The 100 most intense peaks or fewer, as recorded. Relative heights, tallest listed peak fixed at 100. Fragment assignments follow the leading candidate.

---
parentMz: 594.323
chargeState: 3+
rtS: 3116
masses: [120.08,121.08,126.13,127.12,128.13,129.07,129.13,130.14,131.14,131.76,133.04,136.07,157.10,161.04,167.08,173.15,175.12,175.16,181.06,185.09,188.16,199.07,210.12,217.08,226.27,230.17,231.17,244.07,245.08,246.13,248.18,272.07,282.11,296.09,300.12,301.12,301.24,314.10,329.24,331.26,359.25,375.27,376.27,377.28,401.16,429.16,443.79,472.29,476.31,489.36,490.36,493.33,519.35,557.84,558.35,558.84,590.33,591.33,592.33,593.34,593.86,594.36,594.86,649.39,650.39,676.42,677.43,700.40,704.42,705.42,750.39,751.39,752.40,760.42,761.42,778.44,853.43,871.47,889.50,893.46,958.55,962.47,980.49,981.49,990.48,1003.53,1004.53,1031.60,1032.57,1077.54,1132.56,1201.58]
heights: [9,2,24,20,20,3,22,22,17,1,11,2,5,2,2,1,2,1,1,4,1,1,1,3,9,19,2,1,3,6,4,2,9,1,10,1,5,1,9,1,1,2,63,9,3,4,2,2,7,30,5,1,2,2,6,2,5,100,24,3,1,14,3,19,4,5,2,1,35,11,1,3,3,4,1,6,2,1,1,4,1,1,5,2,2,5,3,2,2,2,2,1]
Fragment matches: 376.27 [y(1) +K(tmt)]; 489.36 [y(2) +I]; 649.39 [y(3) +C(cam)]; 778.44 [y(4) +E]; 893.46 [y(5) +D]; 980.49 [y(6) +S]; 1077.54 [y(7) +P]; 329.24 [b(1) +(tmt)-V]; 476.31 [b(2) +F]; 591.33 [b(3) +D]; 704.42 [b(4) +I]; 1003.53 [b(7) +PSD]; 1132.56 [b(8) +E]; 359.25 [y(1)-NH3]; 760.42 [y(4)-H2O]; 962.47 [y(6)-H2O]; 301.24 [a(1)]; 676.42 [a(4)]; 157.10 [int(PS-CO)]; 167.08 [int(PS-H2O)]; 185.09 [int(PS)]; 217.08 [int(DE-CO)]; 245.08 [int(DE)]; 282.11 [int(PSD-H2O)]; 300.12 [int(PSD)]; 429.16 [int(PSDE)]; 120.08 [immonium F]; 133.04 [immonium C(cam)]; 230.17 [cleaved tag]; 126.13 [reporter]; 127.12 [reporter]; 128.13 [reporter]; 129.13 [reporter]; 130.14 [reporter]; 131.14 [reporter]; 121.08 [immonium F M+1]; 231.17 [cleaved tag M+1]; 301.12 [int(PSD) M+1]; 377.28 [y(1) M+1]; 490.36 [y(2) M+1]; 592.33 [b(3) M+1]; 593.34 [b(3) M+2]; 650.39 [y(3) M+1]; 705.42 [b(4) M+1]; 761.42 [y(4)-H2O M+1]; 981.49 [y(6) M+1]; 1004.53 [b(7) M+1]
ID: (tmt)-VFDIPSDEC(cam)IK(tmt)
Probability: 99%
Mods: a TMT 6/10/11-plex tag on the N-terminus, carbamidomethylation on C9 and a TMT 6/10/11-plex tag on K11
Elemental formula: C74[13C]8H131N15[15N]2O24S
Calculated monoisotopic mass: 1779.9483 Da
Intensity explained: 83%
Cleavages seen: 10 of 10
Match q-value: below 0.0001
Protein match: Translation factor GUF1, mitochondrial (GUF1, Q8N442)

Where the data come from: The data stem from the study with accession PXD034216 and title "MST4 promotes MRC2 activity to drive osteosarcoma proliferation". The sample material stems from Homo sapiens. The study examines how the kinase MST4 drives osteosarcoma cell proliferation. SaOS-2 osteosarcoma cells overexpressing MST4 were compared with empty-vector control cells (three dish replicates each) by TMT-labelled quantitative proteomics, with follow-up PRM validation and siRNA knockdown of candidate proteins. Conditions of this sample: strain: SaOS-2; material: osteosarcoma cells; tmt mix: MST4 overexpression and empty vector control, three replicates each. For digestion, trypsin was used. The spectra come from Orbitrap Fusion, and fragmentation was by HCD.